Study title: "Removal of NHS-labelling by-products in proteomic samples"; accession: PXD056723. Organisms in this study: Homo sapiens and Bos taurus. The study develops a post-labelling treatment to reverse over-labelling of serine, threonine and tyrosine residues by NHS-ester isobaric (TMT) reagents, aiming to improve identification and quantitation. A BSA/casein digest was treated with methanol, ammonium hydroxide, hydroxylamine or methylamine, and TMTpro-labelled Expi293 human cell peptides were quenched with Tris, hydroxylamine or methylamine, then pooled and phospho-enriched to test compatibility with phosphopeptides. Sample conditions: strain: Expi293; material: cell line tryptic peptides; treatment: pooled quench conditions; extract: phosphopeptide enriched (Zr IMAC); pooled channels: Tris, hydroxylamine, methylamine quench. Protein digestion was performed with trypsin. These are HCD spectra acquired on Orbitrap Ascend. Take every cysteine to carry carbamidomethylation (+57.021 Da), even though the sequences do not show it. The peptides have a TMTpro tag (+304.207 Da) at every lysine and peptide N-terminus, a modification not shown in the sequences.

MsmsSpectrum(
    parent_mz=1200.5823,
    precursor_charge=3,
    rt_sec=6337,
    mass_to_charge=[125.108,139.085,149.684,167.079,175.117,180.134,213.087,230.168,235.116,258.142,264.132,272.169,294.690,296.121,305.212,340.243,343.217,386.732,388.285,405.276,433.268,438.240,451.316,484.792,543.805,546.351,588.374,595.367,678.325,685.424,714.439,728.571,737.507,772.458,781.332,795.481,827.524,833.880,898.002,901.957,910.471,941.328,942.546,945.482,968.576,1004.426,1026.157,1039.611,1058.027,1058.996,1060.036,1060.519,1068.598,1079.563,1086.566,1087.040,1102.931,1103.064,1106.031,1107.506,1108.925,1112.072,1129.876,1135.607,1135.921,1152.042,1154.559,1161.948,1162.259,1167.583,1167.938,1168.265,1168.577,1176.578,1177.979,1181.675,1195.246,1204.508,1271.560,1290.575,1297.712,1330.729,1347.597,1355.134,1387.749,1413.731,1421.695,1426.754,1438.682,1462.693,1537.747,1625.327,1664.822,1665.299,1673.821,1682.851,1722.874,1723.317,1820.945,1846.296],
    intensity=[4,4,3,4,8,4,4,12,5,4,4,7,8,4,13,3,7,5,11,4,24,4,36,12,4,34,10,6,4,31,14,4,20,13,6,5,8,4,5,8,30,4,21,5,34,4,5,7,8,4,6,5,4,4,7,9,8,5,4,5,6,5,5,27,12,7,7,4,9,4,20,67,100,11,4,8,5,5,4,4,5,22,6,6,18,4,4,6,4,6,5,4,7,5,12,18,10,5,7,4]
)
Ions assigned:
* 451.316 = y1 +K
* 588.374 = y2 +H
* 294.690 = y2^2
* 685.424 = y3 +P
* 343.217 = y3^2
* 772.458 = y4 +S
* 386.732 = y4^2
* 968.576 = y6 +PV
* 484.792 = y6^2
* 1039.611 = y7 +A
* 1722.874 = y13
* 910.471 = y14^2 +P
* 433.268 = b1 +Q
* 546.351 = b2 +L
* 714.439 = b4 +PA
* 827.524 = b5 +L
* 942.546 = b6 +D
* 1330.729 = b10
* 1387.749 = b11 +G
* 901.957 = y14-17^2
* 1058.027 = y17-98^2
* 1068.598 = b8-18
* 1181.675 = b9-18
* 1682.851 = b14-98
* 405.276 = a1
* 1167.938 = prec-98^3
* 235.116 = internal PH
* 258.142 = internal GSL
* 305.212 = intact tag
* 1168.265 = prec-98^3+i
Top hit: QLPALDGSLMGPES(ph)PPAQEEEAPVSPHK (90%)
Mods: phosphorylation on S14
Precursor error: -17.3 ppm
Backbone bonds with an ion: 15 of 27
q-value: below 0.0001